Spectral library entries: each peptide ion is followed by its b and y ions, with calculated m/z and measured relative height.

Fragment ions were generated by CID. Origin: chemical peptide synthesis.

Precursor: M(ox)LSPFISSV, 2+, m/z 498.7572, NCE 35
(205.118,68%) "y2";(261.127,19%) "b2";(292.150,35%) "y3";(348.159,30%) "b3";(445.212,39%) "b4";
(552.303,6%) "y5";(592.280,13%) "b5";(649.356,18%) "y6";(705.364,56%) "b6";(736.388,36%) "y7";
(792.396,100%) "b7";(879.428,90%) "b8"

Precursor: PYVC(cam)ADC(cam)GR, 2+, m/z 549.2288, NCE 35
(175.119,7%) "y1";(232.140,5%) "y2";(254.103,1%) "y4++";(261.123,59%) "b2";(360.192,34%) "b3";
(369.637,3%) "y6++";(392.171,38%) "y3";(419.171,5%) "y7++";(500.702,13%) "y8++";(507.198,41%) "y4";
(520.222,24%) "b4";(578.235,28%) "y5";(591.260,11%) "b5";(706.286,18%) "b6";(738.266,87%) "y6";
(837.334,100%) "y7";(866.317,7%) "b7";(923.339,7%) "b8";(1000.398,12%) "y8"

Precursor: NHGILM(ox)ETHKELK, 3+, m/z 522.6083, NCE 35
(147.113,1%) "y1";(155.069,1%) "b3++";(195.123,1%) "y3++";(252.109,25%) "b2";(259.171,1%) "y4++";
(260.197,36%) "y2";(268.153,1%) "b5++";(309.131,4%) "b3";(327.700,2%) "y5++";(341.671,2%) "b6++";
(378.224,6%) "y6++";(389.239,3%) "y3";(406.192,2%) "b7++";(422.215,5%) "b4";(442.745,1%) "y7++";
(456.716,2%) "b8++";(535.299,2%) "b5";(572.805,9%) "y9++";(589.293,8%) "b10++";(629.347,4%) "y10++";
(653.814,79%) "b11++";(654.393,79%) "y5";(657.858,100%) "y11++";(682.334,4%) "b6";(710.356,22%) "b12++";
(726.387,2%) "y12++";(755.441,2%) "y6";(811.377,4%) "b7";(884.484,1%) "y7";(912.424,1%) "b8";
(1031.519,1%) "y8";(1049.483,1%) "b9"

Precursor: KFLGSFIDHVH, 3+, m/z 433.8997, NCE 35
(156.077,15%) "y1";(195.131,1%) "b3++";(196.606,13%) "y3++";(254.119,10%) "y4++";(255.145,10%) "y2";
(267.158,3%) "b5++";(310.661,38%) "y5++";(340.692,1%) "b6++";(384.195,14%) "y6++";(389.255,5%) "b3";
(392.204,21%) "y3";(446.276,3%) "b4";(454.747,1%) "b8++";(456.222,29%) "y8++";(507.231,100%) "y4";
(512.764,45%) "y9++";(523.277,13%) "b9++";(533.308,15%) "b5";(572.811,9%) "b10++";(586.298,87%) "y10++";
(620.315,35%) "y5";(680.377,55%) "b6";(767.383,7%) "y6";(793.461,3%) "b7";(854.416,3%) "y7";
(908.488,3%) "b8";(911.437,17%) "y8";(1024.521,1%) "y9";(1045.547,1%) "b9"

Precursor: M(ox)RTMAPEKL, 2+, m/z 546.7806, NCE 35
(260.197,17%) "y2";(279.168,1%) "y5++";(304.138,3%) "b5++";(304.144,3%) "b2";(352.665,4%) "b6++";
(389.239,1%) "y3";(395.212,1%) "y7++";(405.191,1%) "b3";(417.186,1%) "b7++";(473.263,1%) "y8++";
(481.233,11%) "b8++";(486.292,31%) "y4";(536.232,9%) "b4";(557.329,3%) "y5";(607.269,100%) "b5";
(688.370,1%) "y6";(704.322,5%) "b6";(789.417,2%) "y7";(833.364,97%) "b7";(945.519,1%) "y8";
(961.459,4%) "b8"

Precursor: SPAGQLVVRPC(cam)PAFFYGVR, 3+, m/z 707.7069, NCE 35
(256.129,5%) "b3";(274.187,1%) "y2";(313.151,2%) "b4";(321.174,1%) "y5++";(331.209,1%) "y3";
(430.227,1%) "y7++";(441.209,6%) "b5";(454.769,13%) "b9++";(478.753,2%) "y8++";(494.272,2%) "y4";
(503.296,1%) "b10++";(554.293,8%) "b6";(583.311,5%) "b11++";(607.295,4%) "y10++";(631.837,1%) "b12++";
(641.341,4%) "y5";(653.362,8%) "b7";(667.356,5%) "b13++";(685.345,40%) "y11++";(734.880,57%) "y12++";
(740.890,3%) "b14++";(752.430,6%) "b8";(784.414,78%) "y13++";(788.409,5%) "y6";(814.424,1%) "b15++";
(859.446,1%) "y7";(904.985,37%) "y15++";(908.531,3%) "b9";(933.496,100%) "y16++";(956.499,8%) "y8";
(969.014,80%) "y17++";(974.001,2%) "b18++";(1005.584,1%) "b10";(1017.541,2%) "y18++";(1116.530,1%) "y9";
(1165.615,1%) "b11";(1213.582,10%) "y10";(1480.773,1%) "b14"

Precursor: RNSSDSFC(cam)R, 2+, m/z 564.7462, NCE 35
(175.119,16%) "y1";(271.151,5%) "b2";(285.129,2%) "y4++";(324.141,1%) "b6++";(335.150,4%) "y2";
(358.183,5%) "b3";(397.675,3%) "b7++";(445.215,9%) "b4";(477.690,8%) "b8++";(482.218,13%) "y3";
(486.696,17%) "y8++";(560.242,95%) "b5";(569.250,100%) "y4";(647.274,12%) "b6";(684.277,7%) "y5";
(771.309,7%) "y6";(794.343,31%) "b7";(858.341,20%) "y7";(954.373,25%) "b8";(972.384,33%) "y8"

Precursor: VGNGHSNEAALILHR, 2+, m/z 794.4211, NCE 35
(271.140,1%) "b3";(312.178,13%) "y2";(328.162,1%) "b4";(397.256,1%) "y7++";(398.173,1%) "b8++";
(425.262,71%) "y3";(465.220,23%) "b5";(469.210,1%) "b10++";(538.346,53%) "y4";(552.253,14%) "b6";
(562.315,1%) "y10++";(582.294,1%) "b12++";(630.844,45%) "y11++";(651.430,37%) "y5";(659.355,25%) "y12++";
(666.295,8%) "b7";(707.365,16%) "b14++";(716.376,24%) "y13++";(722.467,38%) "y6";(744.887,23%) "y14++";
(866.375,18%) "b9";(922.547,26%) "y8";(937.412,28%) "b10";(1036.590,54%) "y9";(1050.496,41%) "b11";
(1123.622,100%) "y10";(1163.580,72%) "b12";(1260.681,10%) "y11";(1276.664,26%) "b13";(1317.702,4%) "y12";
(1413.723,24%) "b14";(1488.767,1%) "y14"

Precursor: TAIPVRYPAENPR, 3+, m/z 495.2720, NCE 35
(173.092,36%) "b2";(175.119,1%) "y1";(193.611,1%) "y3++";(258.132,2%) "y4++";(272.172,1%) "y2";
(286.176,74%) "b3";(293.651,1%) "y5++";(342.177,2%) "y6++";(383.229,1%) "b4";(386.215,1%) "y3";
(482.297,1%) "b5";(485.279,1%) "b9++";(501.759,1%) "y8++";(515.257,1%) "y4";(549.801,1%) "b10++";
(551.294,4%) "y9++";(586.294,1%) "y5";(606.822,1%) "b11++";(638.398,1%) "b6";(655.349,1%) "b12++";
(656.362,100%) "y11++";(683.347,1%) "y6";(691.881,4%) "y12++";(801.462,1%) "b7";(846.410,1%) "y7";
(969.552,1%) "b9"

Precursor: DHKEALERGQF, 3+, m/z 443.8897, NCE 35
(127.050,1%) "b2++";(166.086,33%) "y1";(191.098,1%) "b3++";(253.093,29%) "b2";(254.137,4%) "y4++";
(255.619,2%) "b4++";(294.145,2%) "y2";(351.166,6%) "y3";(375.201,7%) "y6++";(381.188,6%) "b3";
(410.719,2%) "y7++";(412.201,6%) "b7++";(475.241,1%) "y8++";(490.251,17%) "b8++";(507.267,13%) "y4";
(510.231,15%) "b4";(518.762,13%) "b9++";(539.288,27%) "y9++";(581.268,9%) "b5";(582.791,100%) "b10++";
(607.817,2%) "y10++";(636.310,40%) "y5";(694.352,2%) "b6";(749.394,6%) "y6";(820.431,2%) "y7";
(823.394,1%) "b7";(949.474,1%) "y8";(979.496,1%) "b8";(1036.517,1%) "b9"